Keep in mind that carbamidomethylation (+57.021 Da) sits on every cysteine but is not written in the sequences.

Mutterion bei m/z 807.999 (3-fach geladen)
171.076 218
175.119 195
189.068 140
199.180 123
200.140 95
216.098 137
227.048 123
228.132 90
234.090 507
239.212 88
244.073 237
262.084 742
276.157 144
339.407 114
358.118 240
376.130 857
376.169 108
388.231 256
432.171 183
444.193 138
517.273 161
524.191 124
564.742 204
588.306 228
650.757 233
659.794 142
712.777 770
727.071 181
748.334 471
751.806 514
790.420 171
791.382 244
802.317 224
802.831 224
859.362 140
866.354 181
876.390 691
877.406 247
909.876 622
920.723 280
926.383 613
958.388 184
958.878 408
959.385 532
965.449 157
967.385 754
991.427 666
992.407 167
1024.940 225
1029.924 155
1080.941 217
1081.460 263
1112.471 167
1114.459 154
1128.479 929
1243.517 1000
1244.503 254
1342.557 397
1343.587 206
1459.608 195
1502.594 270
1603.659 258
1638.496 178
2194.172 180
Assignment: CTNIDSQTCVDHDQCAENVR (0.99)
Modified residues: only the fixed ones
Molecular formula: C92H148N32O39S3
Explained intensity: 65%
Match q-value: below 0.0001
Protein match: PSTPIP1 (MEDL_23225, A0A8S3RQS2)
Protein positions: 177-196
Precursor neutral mass: 2420.975 Da
Explained peaks:
171.076 218 n/a
175.119 195 y1
189.068 140 n/a
199.180 123 n/a
200.140 95 internal NI-CO
216.098 137 internal TN
227.048 123 n/a
228.132 90 internal NI
234.090 507 a2
239.212 88 n/a
244.073 237 b2-H2O
262.084 742 b2
276.157 144 n/a
339.407 114 n/a
358.118 240 b3-H2O
376.130 857 b3
376.169 108 n/a
388.231 256 y3
432.171 183 internal DSQT
444.193 138 n/a
517.273 161 y4
524.191 124 n/a
564.742 204 y9(2+)
588.306 228 y5
650.757 233 n/a
659.794 142 n/a
712.777 770 n/a
727.071 181 n/a
748.334 471 y6
751.806 514 y12(2+)
790.420 171 n/a
791.382 244 n/a
802.317 224 y13(2+)
802.831 224 n/a
859.362 140 y7-NH3
866.354 181 y14(2+)
876.390 691 y7
877.406 247 n/a
909.876 622 y15(2+)
920.723 280 n/a
926.383 613 n/a
958.388 184 y16-H2O(2+)
958.878 408 y16-NH3(2+)
959.385 532 y16-NH3(2+) isotope
965.449 157 n/a
967.385 754 y16(2+)
991.427 666 y8
992.407 167 n/a
1024.940 225 n/a
1029.924 155 n/a
1080.941 217 y18(2+)
1081.460 263 n/a
1112.471 167 n/a
1114.459 154 n/a
1128.479 929 y9
1243.517 1000 y10
1244.503 254 n/a
1342.557 397 y11
1343.587 206 n/a
1459.608 195 n/a
1502.594 270 y12
1603.659 258 y13
1638.496 178 n/a
2194.172 180 n/a

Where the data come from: Species of origin: Mytilus edulis. Sample details: material: digestive gland mitochondria; extract: phosphoprotein enrichment; treatment: hypoxia-reoxygenation (10 min anoxia, 15 min reoxygenation). Enzyme: trypsin. Data acquired on Q Exactive.